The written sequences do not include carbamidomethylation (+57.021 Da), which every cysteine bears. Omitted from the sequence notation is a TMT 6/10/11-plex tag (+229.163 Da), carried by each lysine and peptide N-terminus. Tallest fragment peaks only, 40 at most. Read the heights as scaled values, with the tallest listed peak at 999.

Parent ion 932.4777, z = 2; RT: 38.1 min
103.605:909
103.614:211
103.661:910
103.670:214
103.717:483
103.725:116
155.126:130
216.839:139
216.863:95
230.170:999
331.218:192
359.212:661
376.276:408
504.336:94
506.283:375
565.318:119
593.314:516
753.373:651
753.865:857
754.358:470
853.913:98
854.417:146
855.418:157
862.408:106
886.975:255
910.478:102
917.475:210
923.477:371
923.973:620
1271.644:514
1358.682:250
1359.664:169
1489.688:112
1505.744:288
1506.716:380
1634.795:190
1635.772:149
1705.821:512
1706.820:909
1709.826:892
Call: no peptide assigned
Neutral mass: 1862.941 Da

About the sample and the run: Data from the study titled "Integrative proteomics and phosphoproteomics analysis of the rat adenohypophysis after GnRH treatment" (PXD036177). The sample was sourced from Rattus norvegicus. Conditions of this sample: material: adenohypophysis; multiplexed conditions: negative control and GnRH (gonadorelin) treated. Proteolysis: trypsin. Precursors were fragmented using HCD; instrument: Q Exactive HF.